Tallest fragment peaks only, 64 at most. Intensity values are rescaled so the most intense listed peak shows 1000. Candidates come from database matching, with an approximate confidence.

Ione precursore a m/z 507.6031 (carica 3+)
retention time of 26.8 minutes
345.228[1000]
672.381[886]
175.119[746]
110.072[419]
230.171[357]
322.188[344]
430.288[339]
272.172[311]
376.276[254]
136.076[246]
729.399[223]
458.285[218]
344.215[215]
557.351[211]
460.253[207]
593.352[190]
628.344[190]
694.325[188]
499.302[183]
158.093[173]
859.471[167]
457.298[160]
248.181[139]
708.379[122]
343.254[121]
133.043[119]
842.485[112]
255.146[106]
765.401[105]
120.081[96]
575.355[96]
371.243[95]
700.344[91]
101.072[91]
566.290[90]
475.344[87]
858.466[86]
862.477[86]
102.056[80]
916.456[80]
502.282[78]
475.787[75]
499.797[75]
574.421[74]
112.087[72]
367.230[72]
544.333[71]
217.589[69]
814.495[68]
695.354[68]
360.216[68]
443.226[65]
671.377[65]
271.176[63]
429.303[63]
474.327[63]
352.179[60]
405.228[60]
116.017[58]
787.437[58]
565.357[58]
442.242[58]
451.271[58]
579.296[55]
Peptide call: (tmt)-LSYN(deam)GQEQVPR
Posterior probability: 0.99
Molecular formula: C63[13C]4H106N17[15N]O22
Calculated mass: 1519.7834 Da
Matched intensity: 34%
Bonds covered: 10 of 10
Protein's organism: Rattus norvegicus
Order not fixed by the main ion series: none
Assigned peaks:
175.119 → y1
272.172 → y2
371.243 → y3
499.302 → y4
628.344 → y5
343.254 → b1
430.288 → b2
593.352 → b3
708.379 → b4
765.401 → b5
158.093 → y1-NH3
255.146 → y2-NH3
565.357 → a3
101.072 → immonium Q
102.056 → immonium E
112.087 → immonium R-NH3
136.076 → immonium Y
230.171 → cleaved tag

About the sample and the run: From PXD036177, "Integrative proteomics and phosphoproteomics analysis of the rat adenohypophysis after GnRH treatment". The sample material stems from Rattus norvegicus. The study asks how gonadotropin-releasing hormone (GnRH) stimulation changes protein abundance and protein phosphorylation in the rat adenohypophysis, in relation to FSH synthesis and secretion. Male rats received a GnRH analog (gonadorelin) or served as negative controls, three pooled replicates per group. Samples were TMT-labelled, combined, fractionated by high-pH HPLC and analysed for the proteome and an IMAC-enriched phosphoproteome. Digestion enzyme: trypsin. Instrument: Q Exactive HF (fragmentation by HCD).